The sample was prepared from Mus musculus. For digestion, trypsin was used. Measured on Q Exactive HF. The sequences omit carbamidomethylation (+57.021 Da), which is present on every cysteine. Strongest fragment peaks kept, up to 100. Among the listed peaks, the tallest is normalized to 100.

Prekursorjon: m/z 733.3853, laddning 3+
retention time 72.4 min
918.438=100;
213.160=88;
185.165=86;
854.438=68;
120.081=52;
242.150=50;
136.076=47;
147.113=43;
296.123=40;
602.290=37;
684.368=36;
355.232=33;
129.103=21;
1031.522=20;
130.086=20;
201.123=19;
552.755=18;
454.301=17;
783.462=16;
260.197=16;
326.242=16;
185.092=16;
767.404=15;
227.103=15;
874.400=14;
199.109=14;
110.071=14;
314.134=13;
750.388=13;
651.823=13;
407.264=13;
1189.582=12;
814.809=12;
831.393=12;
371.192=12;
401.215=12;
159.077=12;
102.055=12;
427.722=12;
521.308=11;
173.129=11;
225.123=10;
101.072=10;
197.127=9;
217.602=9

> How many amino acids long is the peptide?
The peptide has 19 residues.

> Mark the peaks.
147.113 y1, 260.197 y2, 407.264 y3, 521.308 y4, 684.368 y5, 831.393 y6, 918.438 y7, 1031.522 y8, 1189.582 y10, 213.160 b2, 326.242 b3, 454.301 b4, 783.462 b7, 129.103 y1-H2O, 130.086 y1-NH3, 767.404 y6-CH4SO, 854.438 y7-CH4SO, 185.165 a2, 159.077 int SA, 173.129 int LS-CO, 185.092 int SP, 199.109 int PE-CO, 201.123 int LS, 227.103 int PE, 242.150 int LQ, 296.123 int ESP-H2O, 314.134 int ESP, 355.232 int ILQ, 371.192 int QLE, 101.072 imm(Q), 102.055 imm(E), 120.081 imm(F), 136.076 imm(Y)

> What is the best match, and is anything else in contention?
VILQLESPESALSM(+15.99)YNFLK
Posterior probability: 99%
Next best: none close